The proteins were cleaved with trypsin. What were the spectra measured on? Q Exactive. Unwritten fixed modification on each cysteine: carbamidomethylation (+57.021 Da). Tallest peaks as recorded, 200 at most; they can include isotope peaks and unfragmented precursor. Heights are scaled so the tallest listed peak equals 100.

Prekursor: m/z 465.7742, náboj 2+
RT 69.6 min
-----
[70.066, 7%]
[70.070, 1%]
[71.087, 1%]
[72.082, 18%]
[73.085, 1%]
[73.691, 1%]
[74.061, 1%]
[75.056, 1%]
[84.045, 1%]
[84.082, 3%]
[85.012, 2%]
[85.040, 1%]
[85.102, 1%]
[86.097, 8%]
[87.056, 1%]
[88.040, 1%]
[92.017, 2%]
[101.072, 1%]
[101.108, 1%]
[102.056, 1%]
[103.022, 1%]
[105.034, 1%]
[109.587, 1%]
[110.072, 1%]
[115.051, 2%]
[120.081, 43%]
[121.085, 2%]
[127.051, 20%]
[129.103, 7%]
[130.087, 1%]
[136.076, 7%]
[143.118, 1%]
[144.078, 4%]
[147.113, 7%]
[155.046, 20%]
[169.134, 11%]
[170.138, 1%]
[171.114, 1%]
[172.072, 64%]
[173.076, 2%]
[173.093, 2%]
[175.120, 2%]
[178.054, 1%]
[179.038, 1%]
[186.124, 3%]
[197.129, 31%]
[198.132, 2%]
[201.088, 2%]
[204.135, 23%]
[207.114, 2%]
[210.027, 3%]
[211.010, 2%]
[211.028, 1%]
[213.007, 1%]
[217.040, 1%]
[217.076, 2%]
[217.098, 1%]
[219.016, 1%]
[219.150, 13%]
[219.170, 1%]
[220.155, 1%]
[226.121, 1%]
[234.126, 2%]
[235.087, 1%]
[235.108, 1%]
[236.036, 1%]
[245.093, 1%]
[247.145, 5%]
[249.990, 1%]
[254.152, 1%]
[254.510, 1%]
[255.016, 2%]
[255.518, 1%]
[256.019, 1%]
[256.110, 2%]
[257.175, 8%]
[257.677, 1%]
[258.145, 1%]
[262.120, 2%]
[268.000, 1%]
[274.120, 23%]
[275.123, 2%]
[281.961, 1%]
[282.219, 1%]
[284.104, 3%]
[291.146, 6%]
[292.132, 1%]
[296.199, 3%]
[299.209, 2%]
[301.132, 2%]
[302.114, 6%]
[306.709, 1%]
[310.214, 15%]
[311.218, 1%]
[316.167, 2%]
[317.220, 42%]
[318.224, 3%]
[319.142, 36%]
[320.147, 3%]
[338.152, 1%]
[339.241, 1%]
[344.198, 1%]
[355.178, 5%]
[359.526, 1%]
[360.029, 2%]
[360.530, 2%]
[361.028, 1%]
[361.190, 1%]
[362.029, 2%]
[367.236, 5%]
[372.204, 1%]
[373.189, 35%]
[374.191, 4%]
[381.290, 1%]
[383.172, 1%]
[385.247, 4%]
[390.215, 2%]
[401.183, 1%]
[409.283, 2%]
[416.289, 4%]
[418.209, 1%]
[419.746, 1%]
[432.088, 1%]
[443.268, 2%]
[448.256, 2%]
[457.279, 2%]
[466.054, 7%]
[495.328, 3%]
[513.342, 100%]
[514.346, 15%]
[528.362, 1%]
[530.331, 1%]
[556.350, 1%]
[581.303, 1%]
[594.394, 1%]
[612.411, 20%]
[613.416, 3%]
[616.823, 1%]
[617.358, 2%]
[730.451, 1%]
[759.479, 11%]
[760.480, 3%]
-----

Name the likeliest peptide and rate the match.
GNFVPVIGK
Chance of being right: 99%

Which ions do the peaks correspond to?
{"513.342": "y5", "172.072": "b2", "120.081": "F immonium", "317.220": "y3", "319.142": "b3", "197.129": "VP internal", "204.135": "y2", "612.411": "y6", "155.046": "b2-NH3", "72.082": "V immonium", "310.214": "PVI internal", "514.346": "y5 isotope", "219.150": "FV-CO internal", "759.479": "y7", "169.134": "VP-CO internal", "86.097": "L/I immonium", "257.175": "y5 2+", "129.103": "y1-H2O", "70.066": "P immonium", "147.113": "y1", "291.146": "a3", "302.114": "b3-NH3", "367.236": "PVIG internal", "247.145": "FV internal", "144.078": "a2", "416.289": "y4", "296.199": "VPV internal", "186.124": "y2-H2O", "613.416": "y6 isotope", "84.082": "K-NH3 immonium", "760.480": "y7 isotope", "318.224": "y3 isotope", "320.147": "b3 isotope", "390.215": "a4", "409.283": "VPVI internal", "121.085": "F immonium isotope", "443.268": "FVPV internal", "262.120": "NF internal", "173.076": "b2 isotope", "234.126": "NF-CO internal", "301.132": "b3-H2O", "198.132": "VP internal isotope", "299.209": "y3-H2O", "130.087": "y1-NH3", "257.677": "y5 2+ isotope", "344.198": "FVP internal", "143.118": "IG-CO internal", "418.209": "b4", "401.183": "b4-NH3", "311.218": "PVI internal isotope", "171.114": "IG internal", "220.155": "FV-CO internal isotope", "87.056": "N immonium", "101.108": "K immonium", "306.709": "y6 2+", "361.190": "NFV internal", "170.138": "VP-CO internal isotope", "73.085": "V immonium isotope"}

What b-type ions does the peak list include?
b2, b3 and b4.

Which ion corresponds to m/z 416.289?
m/z: 416.289 | Ion: y4 | Description: the last 4 residues (VIGK), charge 1+

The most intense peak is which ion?
m/z 513.342 corresponds to y5, i.e. the last 5 residues (PVIGK), charge 1+.

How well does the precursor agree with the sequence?
Computed m/z 465.7740, giving +0.4 ppm error.